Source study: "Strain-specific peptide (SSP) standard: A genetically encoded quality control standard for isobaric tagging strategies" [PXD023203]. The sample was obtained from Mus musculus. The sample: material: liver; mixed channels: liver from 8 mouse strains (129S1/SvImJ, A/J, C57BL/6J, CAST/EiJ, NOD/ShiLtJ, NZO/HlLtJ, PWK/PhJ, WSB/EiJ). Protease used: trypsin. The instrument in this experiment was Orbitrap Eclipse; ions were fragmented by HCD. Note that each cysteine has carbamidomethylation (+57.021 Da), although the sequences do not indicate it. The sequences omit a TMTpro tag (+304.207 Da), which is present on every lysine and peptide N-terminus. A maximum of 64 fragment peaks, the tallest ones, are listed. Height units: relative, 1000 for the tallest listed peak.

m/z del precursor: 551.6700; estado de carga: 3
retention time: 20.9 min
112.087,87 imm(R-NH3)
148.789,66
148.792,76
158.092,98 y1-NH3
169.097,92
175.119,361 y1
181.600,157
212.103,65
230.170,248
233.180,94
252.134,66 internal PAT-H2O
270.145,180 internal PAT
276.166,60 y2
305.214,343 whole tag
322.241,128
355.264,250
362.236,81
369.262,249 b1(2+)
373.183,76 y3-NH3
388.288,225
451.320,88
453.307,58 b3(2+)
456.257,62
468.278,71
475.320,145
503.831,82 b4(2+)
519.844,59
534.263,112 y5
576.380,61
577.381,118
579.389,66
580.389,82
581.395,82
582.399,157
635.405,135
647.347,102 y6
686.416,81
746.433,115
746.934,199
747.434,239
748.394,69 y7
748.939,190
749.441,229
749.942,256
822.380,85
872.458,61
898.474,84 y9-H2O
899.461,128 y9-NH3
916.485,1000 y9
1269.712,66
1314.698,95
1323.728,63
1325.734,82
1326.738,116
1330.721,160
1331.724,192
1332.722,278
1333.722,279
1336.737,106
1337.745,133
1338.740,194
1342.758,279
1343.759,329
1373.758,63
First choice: KPATLGSNTR
Conf.: firm, 99%
Runners-up: none found
Modified residues: only the fixed ones
Molecular formula: C59[13C]14H127N17[15N]4O21
Monoisotopic mass: 1651.9866 Da
Precursor error: +0.9 ppm
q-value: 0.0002
Organism: Mus musculus
Precursor neutral mass: 1651.988 Da
Order taken from the database: P2-A3, G6-N8